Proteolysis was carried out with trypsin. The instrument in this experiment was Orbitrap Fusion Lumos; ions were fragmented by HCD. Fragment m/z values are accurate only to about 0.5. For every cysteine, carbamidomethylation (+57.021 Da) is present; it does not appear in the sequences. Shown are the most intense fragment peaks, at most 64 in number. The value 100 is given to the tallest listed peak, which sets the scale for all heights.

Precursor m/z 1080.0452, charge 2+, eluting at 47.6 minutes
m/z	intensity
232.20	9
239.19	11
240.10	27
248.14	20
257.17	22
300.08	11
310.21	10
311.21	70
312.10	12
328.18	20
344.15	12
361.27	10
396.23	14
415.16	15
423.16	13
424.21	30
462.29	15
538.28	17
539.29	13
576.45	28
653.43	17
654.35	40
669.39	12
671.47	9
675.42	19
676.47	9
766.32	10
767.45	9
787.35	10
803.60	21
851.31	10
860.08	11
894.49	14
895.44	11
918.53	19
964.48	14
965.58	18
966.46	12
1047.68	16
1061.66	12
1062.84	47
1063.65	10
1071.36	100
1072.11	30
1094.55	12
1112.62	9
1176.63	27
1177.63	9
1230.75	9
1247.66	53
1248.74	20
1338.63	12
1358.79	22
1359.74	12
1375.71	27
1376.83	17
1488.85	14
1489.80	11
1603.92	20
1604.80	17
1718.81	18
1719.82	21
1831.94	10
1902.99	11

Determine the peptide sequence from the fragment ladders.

Precursor at m/z 1080.0452 and 2+, hence neutral mass 2158.076 Da.

y series, C-terminal residue first, counted from water plus a proton (19.018):
y2 248.14: +229.12 = a gap that could be D + N, or K/Q + T
y3 361.27: +113.13 = L/I
y4 462.29: +101.02 = T
y5 576.45: +114.16 = N
y6 675.42: +98.97 = V
y7 803.60: +128.18 = K/Q
y8 918.53: +114.93 = D
y9 1047.68: +129.15 = E
y10 1176.63: +128.95 = E
y11 1247.66: +71.03 = A
y12 1375.71: +128.05 = K/Q
y13 1488.85: +113.14 = L/I
y14 1603.92: +115.07 = D
y15 1718.81: +114.89 = D
y16 1831.94: +113.13 = L/I
y17 1902.99: +71.05 = A
How far from the last y ion to MH+? 256.09 = maybe K/Q + K/Q

b ions read from the N-terminal end; the starting point is a proton (1.007):
b2 257.17: +256.16 = maybe K/Q + K/Q
b3 328.18: +71.01 = A
b(n) 1112.62: +784.44 = residues left unassigned

From these steps alone: <gap 256.16>ALDDL(K/Q)AEED(K/Q)VNTL<gap 229.12>. Any L could be I.

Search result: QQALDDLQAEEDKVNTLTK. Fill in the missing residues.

256.16: QQ, 256.117 by calculation
229.12: TK, 229.143 by calculation
Its calculated mass is 2158.075 Da, and the precursor gives 2158.076.

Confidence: very strong, 99%
Fragment assignments: 239.19 is b2-18 | 240.10 is b2-17 | 248.14 is y2 | 257.17 is b2 | 300.08 is a3 | 310.21 is b3-18 | 311.21 is b3-17 | 328.18 is b3 | 344.15 is y3-17 | 361.27 is y3 | 423.16 is b4-18 | 424.21 is b4-17 | 462.29 is y4 | 538.28 is b5-18 | 576.45 is y5 | 653.43 is b6-18 | 654.35 is b6-17 | 675.42 is y6 | 676.47 is y6 13C | 766.32 is b7-18 | 803.60 is y7 | 860.08 is y15^2+ | 894.49 is b8-18 | 918.53 is y8 | 965.58 is b9-18 | 1047.68 is y9 | 1071.36 is p-18^2+ | 1094.55 is b10-18 | 1112.62 is b10 | 1176.63 is y10 | 1177.63 is y10 13C | 1247.66 is y11 | 1248.74 is y11 13C | 1338.63 is b12-18 | 1358.79 is y12-17 | 1359.74 is y12-17 13C | 1375.71 is y12 | 1376.83 is y12 13C | 1488.85 is y13 | 1489.80 is y13 13C | 1603.92 is y14 | 1604.80 is y14 13C | 1718.81 is y15 | 1719.82 is y15 13C | 1831.94 is y16 | 1902.99 is y17